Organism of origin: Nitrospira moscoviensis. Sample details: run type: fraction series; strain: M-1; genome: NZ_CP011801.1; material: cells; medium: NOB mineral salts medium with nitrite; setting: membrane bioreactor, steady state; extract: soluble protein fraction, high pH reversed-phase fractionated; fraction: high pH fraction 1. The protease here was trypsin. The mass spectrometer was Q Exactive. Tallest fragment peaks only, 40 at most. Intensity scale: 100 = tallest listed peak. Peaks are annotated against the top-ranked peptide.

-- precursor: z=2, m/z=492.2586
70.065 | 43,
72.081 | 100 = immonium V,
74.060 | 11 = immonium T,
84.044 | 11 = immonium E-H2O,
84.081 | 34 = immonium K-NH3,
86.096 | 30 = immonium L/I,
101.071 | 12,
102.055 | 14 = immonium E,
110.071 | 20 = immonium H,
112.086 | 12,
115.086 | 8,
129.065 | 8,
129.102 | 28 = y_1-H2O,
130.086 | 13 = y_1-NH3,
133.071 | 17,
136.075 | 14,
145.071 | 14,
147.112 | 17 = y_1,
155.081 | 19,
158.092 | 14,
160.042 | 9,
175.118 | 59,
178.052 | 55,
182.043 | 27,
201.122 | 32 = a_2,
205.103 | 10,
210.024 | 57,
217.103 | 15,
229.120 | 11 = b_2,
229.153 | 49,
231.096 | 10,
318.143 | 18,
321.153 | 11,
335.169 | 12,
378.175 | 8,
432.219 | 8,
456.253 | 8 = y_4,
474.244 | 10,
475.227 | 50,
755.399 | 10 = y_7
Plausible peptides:
#1 VEDALHATK [highly likely]
PTMs: none
Elemental formula: C42H70N12O15
Error: -5.8 ppm
Explained intensity: 37%
Backbone bonds with an ion: 3 of 8
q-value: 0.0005
From protein: Chaperonin GroEL (groEL, A0A0K2G9S5)
Position in protein: 395-403
Taxon: Nitrospira moscoviensis
Order not shown by the fragments: V1-E2, D3-L5, H6-T8